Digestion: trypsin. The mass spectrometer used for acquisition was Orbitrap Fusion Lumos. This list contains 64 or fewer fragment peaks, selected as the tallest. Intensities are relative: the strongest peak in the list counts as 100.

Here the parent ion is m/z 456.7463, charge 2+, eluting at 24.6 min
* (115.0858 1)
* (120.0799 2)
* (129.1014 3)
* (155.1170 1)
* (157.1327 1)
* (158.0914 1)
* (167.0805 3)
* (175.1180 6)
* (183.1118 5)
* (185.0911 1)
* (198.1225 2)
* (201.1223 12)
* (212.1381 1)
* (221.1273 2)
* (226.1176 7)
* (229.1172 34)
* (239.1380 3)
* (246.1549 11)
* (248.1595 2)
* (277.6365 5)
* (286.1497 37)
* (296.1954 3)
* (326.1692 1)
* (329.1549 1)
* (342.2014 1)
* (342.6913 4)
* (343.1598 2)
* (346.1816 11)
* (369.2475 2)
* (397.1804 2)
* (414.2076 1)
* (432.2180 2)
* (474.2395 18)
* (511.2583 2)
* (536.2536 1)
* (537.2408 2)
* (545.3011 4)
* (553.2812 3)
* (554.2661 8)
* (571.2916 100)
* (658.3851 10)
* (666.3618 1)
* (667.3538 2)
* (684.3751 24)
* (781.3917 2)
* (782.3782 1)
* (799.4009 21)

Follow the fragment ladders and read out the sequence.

With m/z 456.7463 and charge 2+, the precursor has a neutral mass of 911.478 Da.

y series, C-terminal residue first, counted from water plus a proton (19.018):
y1 175.1180: +156.1002 = R
y3 346.1816: +171.0636 = possibly G + N
y4 474.2395: +128.0579 = Q
y5 571.2916: +97.0521 = P
y6 684.3751: +113.0835 = L/I
y7 799.4009: +115.0258 = D
From the end of the y ladder to the whole peptide (MH+): 113.08 = L/I

b series from the N-terminal end, starting value H+ (1.007):
b2 229.1172: +228.1099 = possibly D + L/I, or E + V, or M + P
b3 342.2014: +113.0842 = L/I

These steps get as far as LDLPQ[171.0636 Da]R, leaving the gaps open. Read L as L or I.

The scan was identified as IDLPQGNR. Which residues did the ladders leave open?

171.0636 Da is GN, whose residues add up to 171.064.
The peptide's calculated mass is 911.482 Da.

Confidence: 99%
Explained peaks:
175.1180	y(1)
346.1816	y(3)
474.2395	y(4)
571.2916	y(5)
286.1497	y(5)^2
684.3751	y(6)
342.6913	y(6)^2
799.4009	y(7)
229.1172	b(2)
342.2014	b(3)
158.0914	y(1)-NH3
329.1549	y(3)-NH3
554.2661	y(5)-NH3
277.6365	y(5)-NH3^2
667.3538	y(6)-NH3
781.3917	y(7)-H2O
782.3782	y(7)-NH3
201.1223	a(2)
198.1225	int(PQ-CO)
226.1176	int(PQ)
326.1692	int(DLP)
397.1804	int(PQGN)